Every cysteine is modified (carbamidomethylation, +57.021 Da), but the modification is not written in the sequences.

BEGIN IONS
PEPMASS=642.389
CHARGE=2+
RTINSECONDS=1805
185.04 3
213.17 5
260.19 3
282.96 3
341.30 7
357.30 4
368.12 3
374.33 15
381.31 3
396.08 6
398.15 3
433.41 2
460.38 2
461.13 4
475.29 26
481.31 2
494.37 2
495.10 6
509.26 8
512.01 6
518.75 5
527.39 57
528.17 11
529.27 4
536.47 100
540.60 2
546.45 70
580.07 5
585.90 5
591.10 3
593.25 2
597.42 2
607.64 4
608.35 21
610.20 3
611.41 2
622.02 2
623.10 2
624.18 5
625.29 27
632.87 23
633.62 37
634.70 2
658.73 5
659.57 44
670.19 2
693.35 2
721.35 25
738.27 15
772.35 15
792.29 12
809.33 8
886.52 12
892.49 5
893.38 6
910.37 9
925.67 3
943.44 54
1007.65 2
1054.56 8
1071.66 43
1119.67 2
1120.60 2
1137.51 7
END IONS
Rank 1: LVQGNLIATNLK (prob. 0.99)
PTMs: none; Molecular formula: C57H102N16O17; Matched intensity: 84%; Cleavages seen: 11 of 11; From protein: 6,7-dimethyl-8-ribityllumazine synthase (ribH, A0A136WC17); Position in protein: 3-14; Taxon: Anaerotignum neopropionicum
Peak labels:
a2 185.04
b2 213.17
y2 260.19
b3 341.30
y3-NH3 357.30
y3 374.33
b4-NH3 381.31
b4 398.15
y4 475.29
b5-H2O 494.37
b5-NH3 495.10
y10-H2O^2 527.39
y10^2 536.47
y5 546.45
y11^2 585.90
a6 597.42
b6-NH3 608.35
b6 625.29
precursor-H2O^2 633.62
y6 659.57
b7-NH3 721.35
b7 738.27
y7 772.35
b8-NH3 792.29
b8 809.33
y8 886.52
b9-H2O 892.49
b9-NH3 893.38
b9 910.37
y9 943.44
y10-NH3 1054.56
y10 1071.66
b11-H2O 1119.67
b11-NH3 1120.60
b11 1137.51

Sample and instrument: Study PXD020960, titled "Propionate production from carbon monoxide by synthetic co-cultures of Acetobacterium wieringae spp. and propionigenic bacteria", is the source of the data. Species in the dataset: Acetobacterium wieringae and Anaerotignum neopropionicum DSM 3847. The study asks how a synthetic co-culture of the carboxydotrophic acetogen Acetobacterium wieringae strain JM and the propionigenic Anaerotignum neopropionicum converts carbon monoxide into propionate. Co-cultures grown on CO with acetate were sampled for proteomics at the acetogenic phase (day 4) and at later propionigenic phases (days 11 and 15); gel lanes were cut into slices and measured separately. Sample details: strain: Acetobacterium wieringae strain JM + Anaerotignum neopropionicum DSM 3847; material: cell pellet; treatment: carbon monoxide with 20 mM acetate; medium: basal medium with 1 mM formate, 0.1 g/L yeast extract, 20 mM acetate, CO/N2/CO2 (50:30:20) headspace; time: day 15; extract: SDS lysate, in-gel trypsin digest; fraction: gel slice 3. The proteins underwent trypsin digestion. Note that the data were acquired on LTQ Orbitrap with CID fragmentation. Fragment masses are of low resolution, good to about 0.5 m/z.